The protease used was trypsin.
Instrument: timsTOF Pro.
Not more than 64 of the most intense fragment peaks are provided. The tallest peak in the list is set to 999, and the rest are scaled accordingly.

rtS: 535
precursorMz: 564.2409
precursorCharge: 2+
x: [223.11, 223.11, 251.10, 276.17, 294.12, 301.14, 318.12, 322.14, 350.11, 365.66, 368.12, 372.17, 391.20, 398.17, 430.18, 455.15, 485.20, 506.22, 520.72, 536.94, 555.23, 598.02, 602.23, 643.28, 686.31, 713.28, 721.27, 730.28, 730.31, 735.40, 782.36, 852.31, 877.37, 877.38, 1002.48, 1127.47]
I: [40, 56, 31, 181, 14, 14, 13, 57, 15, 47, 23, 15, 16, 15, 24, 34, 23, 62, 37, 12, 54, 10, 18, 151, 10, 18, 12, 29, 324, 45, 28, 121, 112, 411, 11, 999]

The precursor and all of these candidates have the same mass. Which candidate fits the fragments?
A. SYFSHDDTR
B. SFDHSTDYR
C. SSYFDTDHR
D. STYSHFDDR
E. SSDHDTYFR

SYFSHDDTR, labeled A. Matching the b and y ions to the spectrum gives 13 for A, 1 for B, 4 for C, 1 for D and 1 for E.

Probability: 0.99
Explained peaks:
a2 223.11
b2 251.10
y2 276.17
y5++ 322.14
y6++ 365.66
int HDD 368.12
y3 391.20
b3 398.17
y7-H2O++ 430.18
int SHDD 455.15
b4 485.20
y4 506.22
y8++ 520.72
precursor-H2O++ 555.23
y5 643.28
y6-NH3 713.28
y6 730.31
b7 852.31
y7 877.38
precursor 1127.47